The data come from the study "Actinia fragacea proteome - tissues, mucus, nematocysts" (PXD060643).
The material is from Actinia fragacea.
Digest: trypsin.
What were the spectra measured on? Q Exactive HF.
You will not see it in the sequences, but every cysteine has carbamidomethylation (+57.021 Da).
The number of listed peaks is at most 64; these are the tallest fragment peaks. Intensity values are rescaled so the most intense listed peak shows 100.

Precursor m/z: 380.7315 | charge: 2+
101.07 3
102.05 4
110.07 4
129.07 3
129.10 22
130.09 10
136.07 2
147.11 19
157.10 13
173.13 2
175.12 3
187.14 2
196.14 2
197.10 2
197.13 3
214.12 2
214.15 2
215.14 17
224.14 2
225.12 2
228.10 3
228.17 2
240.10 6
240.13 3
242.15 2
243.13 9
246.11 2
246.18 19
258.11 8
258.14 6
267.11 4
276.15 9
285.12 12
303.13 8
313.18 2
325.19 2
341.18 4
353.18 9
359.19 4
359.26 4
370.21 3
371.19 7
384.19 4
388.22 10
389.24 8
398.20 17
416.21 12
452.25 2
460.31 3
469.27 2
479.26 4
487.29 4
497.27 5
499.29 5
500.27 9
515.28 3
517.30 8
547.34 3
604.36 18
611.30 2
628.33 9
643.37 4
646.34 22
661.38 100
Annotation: y7+ = 661.38, a2+ = 129.10, y1+ = 147.11, y2+ = 246.18, y6+ = 604.36, int TI = 215.14, b2+ = 157.10, y1-NH3+ = 130.09, int GGST = 303.13, b6-H2O+ = 497.27, int GSTI = 359.19, b5-H2O+ = 384.19, y3+ = 359.26, a6+ = 487.29, y7-H2O+ = 643.37, b6+ = 515.28, y4+ = 460.31, int GST-H2O = 228.10, int TI-H2O = 197.13, y5+ = 547.34, int TI-CO = 187.14, int GST = 246.11, y2-H2O+ = 228.17, b3+ = 214.12
Best candidate: VGGSTIVK [secure, 99%]
Elemental formula: C33H61N9O11
Matched intensity: 55%
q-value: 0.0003
Neutral mass: 759.448 Da
Order not fixed by the main ion series: none